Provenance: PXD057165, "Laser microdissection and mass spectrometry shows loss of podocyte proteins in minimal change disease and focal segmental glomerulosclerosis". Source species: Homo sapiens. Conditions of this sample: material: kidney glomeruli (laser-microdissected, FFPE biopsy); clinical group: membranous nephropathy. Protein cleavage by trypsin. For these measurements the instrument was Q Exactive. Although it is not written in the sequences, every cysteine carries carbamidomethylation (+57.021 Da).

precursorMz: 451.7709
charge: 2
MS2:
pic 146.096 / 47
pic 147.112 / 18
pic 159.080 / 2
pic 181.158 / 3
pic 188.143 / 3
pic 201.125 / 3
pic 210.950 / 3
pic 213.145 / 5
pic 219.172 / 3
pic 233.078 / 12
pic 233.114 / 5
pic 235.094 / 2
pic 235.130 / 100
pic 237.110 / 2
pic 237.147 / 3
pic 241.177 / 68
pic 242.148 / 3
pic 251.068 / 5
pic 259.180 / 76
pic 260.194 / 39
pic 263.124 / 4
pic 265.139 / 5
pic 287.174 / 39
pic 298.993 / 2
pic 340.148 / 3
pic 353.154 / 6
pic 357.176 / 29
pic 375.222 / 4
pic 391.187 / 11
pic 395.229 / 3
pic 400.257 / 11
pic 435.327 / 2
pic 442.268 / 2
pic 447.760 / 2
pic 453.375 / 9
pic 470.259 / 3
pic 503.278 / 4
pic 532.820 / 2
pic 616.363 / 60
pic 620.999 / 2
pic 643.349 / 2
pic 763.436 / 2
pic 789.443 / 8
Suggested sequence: [Delta:H(2)C(2)]-IFLQDIK
ID confidence: 70%
Peak identities: {"y1": 147.112, "int. LQ": 242.148, "a2": 259.180, "y2": 260.194, "b2": 287.174, "int. LQD": 357.176, "y3": 375.222, "b3": 400.257, "int. LQDI": 470.259, "y4": 503.278, "y5": 616.363, "b5": 643.349, "y6": 763.436}